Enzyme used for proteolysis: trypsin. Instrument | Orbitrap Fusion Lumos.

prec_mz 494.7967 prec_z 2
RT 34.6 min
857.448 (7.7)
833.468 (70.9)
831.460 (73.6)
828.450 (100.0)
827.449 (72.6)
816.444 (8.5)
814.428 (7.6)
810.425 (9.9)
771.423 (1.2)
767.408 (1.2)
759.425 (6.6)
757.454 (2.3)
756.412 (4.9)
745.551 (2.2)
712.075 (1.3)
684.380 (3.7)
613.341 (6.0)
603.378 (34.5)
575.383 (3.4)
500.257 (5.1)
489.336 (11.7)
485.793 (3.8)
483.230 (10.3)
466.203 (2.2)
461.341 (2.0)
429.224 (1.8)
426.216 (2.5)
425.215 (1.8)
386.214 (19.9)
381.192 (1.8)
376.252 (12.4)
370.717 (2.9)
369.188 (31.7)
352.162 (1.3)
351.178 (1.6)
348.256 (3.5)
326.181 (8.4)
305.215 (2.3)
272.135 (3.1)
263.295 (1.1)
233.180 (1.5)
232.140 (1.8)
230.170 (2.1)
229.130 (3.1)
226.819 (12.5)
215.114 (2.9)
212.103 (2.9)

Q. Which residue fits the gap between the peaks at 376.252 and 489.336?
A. Between the peaks lies a gap of 113.084, matching leucine or isoleucine (L/I), for which the residue mass is 113.084.

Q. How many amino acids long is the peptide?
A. Peptide length = 7 residues.

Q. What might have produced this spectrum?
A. [+304.2071]-ALNPGGR 95%

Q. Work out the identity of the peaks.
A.
232.140 y2
386.214 y4
500.257 y5
613.341 y6
376.252 b1
489.336 b2
603.378 b3
757.454 b5
215.114 y2-NH3
272.135 y3-NH3
369.188 y4-NH3
483.230 y5-NH3
348.256 a1
461.341 a2
575.383 a3
485.793 prec-H2O^2
212.103 int. PGG
305.215 intact tag

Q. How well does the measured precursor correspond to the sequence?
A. Theory gives m/z 494.7966; the error is then +0.2 ppm.